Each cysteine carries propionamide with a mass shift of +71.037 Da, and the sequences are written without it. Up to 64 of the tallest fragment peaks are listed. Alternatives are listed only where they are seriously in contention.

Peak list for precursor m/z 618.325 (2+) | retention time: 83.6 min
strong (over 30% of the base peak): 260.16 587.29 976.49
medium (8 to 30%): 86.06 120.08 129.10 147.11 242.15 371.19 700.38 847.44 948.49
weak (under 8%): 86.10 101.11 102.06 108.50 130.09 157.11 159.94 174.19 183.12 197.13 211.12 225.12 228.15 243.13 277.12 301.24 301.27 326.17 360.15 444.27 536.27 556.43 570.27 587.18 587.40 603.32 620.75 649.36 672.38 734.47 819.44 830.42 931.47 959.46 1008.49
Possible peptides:
#1 RAPFDLFEP(ox)K - 90%
Formula: C58H86N14O16 | Share of listed intensity explained: 89% | Bond coverage: 6 of 9 | Residues the ladder does not order: R1-A2, P3-D5
Labelled peaks: 86.10 = immonium L/I | 101.11 = immonium K | 102.06 = immonium E | 120.08 = immonium F | 129.10 = y_1-18 | 130.09 = y_1-17 | 147.11 = y_1 | 211.12 = b_2-17 | 228.15 = b_2 | 242.15 = y_2-18 | 243.13 = y_2-17 | 260.16 = y_2 | 277.12 = internal FE | 360.15 = internal PFD | 371.19 = y_3-18 | 536.27 = y_4 | 570.27 = b_5-17 | 587.29 = b_5 | 649.36 = y_5 | 672.38 = a_6 | 700.38 = b_6 | 830.42 = b_7-17 | 847.44 = b_7 | 948.49 = a_8 | 959.46 = b_8-17 | 976.49 = b_8 | 1008.49 = y_8

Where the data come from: Conditions of this sample: method: Q Exactive HF. The protein sample was treated with trypsin for digestion. Fragmentation type: HCD.